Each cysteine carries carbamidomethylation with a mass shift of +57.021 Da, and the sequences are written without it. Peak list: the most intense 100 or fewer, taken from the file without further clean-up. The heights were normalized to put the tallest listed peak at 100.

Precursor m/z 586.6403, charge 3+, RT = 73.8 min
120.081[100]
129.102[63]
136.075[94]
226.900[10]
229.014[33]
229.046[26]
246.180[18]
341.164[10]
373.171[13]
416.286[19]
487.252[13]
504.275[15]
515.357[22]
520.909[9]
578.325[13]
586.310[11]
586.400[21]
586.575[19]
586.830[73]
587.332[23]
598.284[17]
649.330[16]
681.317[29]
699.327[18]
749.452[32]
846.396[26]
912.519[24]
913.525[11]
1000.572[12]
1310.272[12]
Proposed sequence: KEDPQTFYYAVAVVK, 0.99
Modifications: none; Formula: C83H124N18O24; Precursor error: -2.6 ppm; Share of listed intensity explained: 62%; Cleavages seen: 8 of 14; Species: Homo sapiens; Residues the ladder does not order: K1-D3, P4-Q5, Y9-A10, A12-V13, V14-K15
Peak assignments:
ion	m/z
immonium F	120.081
immonium Y	136.075
y1-H2O	129.102
y7	749.452
b6-H2O	681.317
b7	846.396
y8	912.519
y5	515.357
y4	416.286
y2	246.180
b6	699.327
b5	598.284
b3	373.171
y8 isotope	913.525
b6-H2O++	341.164

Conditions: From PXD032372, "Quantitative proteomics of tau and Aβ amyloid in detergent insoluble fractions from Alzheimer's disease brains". The sample was prepared from Homo sapiens. Experimental condition: material: frontal cortex; clinical group: Alzheimer's disease. Protease: Lys-N. Note that the data were acquired on Orbitrap Eclipse with HCD fragmentation.